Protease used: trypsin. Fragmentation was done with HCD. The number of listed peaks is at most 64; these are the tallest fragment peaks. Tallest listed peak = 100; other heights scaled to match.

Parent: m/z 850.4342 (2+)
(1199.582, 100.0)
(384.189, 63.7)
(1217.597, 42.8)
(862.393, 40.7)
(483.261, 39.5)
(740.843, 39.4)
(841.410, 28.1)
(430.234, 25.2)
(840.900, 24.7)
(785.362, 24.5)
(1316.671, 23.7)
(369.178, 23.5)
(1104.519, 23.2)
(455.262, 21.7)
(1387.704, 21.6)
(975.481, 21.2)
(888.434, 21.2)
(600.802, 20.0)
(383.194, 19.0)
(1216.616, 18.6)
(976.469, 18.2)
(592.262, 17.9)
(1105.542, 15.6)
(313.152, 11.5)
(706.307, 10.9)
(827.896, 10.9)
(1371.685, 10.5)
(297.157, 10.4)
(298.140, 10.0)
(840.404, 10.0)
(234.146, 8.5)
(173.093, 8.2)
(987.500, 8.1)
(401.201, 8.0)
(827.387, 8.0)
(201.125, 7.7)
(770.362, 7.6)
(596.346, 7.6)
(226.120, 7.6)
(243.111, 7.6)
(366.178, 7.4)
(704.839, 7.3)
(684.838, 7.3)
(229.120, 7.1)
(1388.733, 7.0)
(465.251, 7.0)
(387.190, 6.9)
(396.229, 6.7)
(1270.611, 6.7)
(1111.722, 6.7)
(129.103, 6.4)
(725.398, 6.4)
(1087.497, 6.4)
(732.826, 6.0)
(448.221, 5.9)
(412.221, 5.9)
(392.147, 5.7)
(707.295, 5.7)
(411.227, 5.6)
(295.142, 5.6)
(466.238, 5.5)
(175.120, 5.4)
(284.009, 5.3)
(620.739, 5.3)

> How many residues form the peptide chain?
16 residues.

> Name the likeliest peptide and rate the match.
SPQAVLQ(deam)LGVNNEDSK
Reliability: 99%
Alternative assignments: none close

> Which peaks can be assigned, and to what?
y1-H2O (129.10), internal PQ (226.12), y2 (234.15), b3-H2O (295.14), internal PQA (297.16), b3 (313.15), b4-H2O (366.18), b4 (384.19), a5 (455.26), b5-H2O (465.25), b5-NH3 (466.24), b5 (483.26), y5 (592.26), b6 (596.35), y11-NH3++ (600.80), y6 (706.31), prec-H2O++ (841.41), y8 (862.39), y9 (975.48), y10-NH3 (1087.50), y10 (1104.52), y11-H2O (1199.58), y11 (1217.60), y12 (1316.67), y13 (1387.70)

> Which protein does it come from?
COMM domain-containing protein 10 (COMMD10, Q9Y6G5), residues 155 to 170.

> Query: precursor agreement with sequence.
Error in ppm: +6.7 (calculated m/z 850.4285).